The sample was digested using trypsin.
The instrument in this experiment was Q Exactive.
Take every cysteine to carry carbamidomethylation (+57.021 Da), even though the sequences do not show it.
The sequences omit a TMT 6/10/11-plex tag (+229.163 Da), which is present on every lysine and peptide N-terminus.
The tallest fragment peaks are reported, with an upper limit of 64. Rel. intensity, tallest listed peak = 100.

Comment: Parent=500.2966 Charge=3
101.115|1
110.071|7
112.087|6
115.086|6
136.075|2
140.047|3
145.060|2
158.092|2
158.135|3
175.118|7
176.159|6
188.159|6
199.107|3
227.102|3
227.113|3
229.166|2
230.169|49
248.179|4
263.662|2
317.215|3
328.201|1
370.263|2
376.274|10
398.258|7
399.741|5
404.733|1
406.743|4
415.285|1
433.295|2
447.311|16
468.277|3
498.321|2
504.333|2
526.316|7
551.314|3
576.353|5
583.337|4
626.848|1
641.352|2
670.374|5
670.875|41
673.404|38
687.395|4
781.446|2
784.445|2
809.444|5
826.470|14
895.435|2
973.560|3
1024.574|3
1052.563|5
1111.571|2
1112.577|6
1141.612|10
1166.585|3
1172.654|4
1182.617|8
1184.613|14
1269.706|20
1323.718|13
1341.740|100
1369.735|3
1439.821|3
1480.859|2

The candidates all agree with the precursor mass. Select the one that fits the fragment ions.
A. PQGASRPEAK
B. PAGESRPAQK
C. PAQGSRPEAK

Candidate C.

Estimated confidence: confident
Peak assignments:
* 112.087 = immonium R-NH3
* 230.169 = tag ion
* 328.201 = y4-H2O^2
* 370.263 = a2
* 376.274 = y1
* 398.258 = b2
* 404.733 = b6-H2O^2
* 406.743 = y5-NH3^2
* 447.311 = y2
* 498.321 = a3
* 526.316 = b3
* 551.314 = y8^2
* 576.353 = y3
* 583.337 = b4
* 670.374 = b5
* 673.404 = y4
* 809.444 = b6-NH3
* 826.470 = b6
* 973.560 = y7
* 1024.574 = a8
* 1052.563 = b8
* 1172.654 = y9